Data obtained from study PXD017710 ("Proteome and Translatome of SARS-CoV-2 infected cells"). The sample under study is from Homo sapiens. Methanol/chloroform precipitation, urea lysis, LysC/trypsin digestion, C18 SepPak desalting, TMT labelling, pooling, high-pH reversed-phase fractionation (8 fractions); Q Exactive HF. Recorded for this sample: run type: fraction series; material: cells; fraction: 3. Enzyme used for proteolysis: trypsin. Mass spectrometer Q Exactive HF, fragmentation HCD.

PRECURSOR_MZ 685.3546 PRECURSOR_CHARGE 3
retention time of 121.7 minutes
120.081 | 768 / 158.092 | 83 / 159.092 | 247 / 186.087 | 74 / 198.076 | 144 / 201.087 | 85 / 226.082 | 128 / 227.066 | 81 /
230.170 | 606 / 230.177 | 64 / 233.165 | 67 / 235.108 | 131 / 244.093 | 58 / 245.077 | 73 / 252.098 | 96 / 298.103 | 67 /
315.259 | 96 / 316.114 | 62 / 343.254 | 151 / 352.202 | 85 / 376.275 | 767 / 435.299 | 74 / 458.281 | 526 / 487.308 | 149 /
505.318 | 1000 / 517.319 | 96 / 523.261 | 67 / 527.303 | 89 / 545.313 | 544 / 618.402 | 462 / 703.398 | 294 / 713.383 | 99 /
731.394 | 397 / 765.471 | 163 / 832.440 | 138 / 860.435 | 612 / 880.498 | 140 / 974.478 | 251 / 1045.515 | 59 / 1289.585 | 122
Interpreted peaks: y1 376.275, y2 505.318, y3 618.402, y4 765.471, y5 880.498, b1 343.254, b2 458.281, b3 545.313, b4 731.394, b5 860.435, b6 974.478, b7 1045.515, b9 1289.585, y2-H2O 487.308, b3-H2O 527.303, b4-H2O 713.383, a1 315.259, a3 517.319, a4 703.398, a5 832.440, int(NA-CO) 158.092, int(NA) 186.087, int(AE) 201.087, int(EN-H2O) 226.082, int(ED-H2O) 227.066, int(EN) 244.093, int(ED) 245.077, int(AED-H2O) 298.103, int(AED) 316.114, immonium F 120.081, immonium W 159.092, tag ion 230.170
Ranking: {"(+229.16)-IDSWENAEDFLEK(+229.16)": "very strong"}
Mods: a TMT 6/10/11-plex tag on the N-terminus and a TMT 6/10/11-plex tag on K13 | Elemental formula: C87[13C]8H142N18[15N]2O30 | Explained intensity: 92% | Bond coverage: 12 of 12 | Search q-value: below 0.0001 | Neutral mass: 2053.042 Da | Residues whose order the peaks leave open: none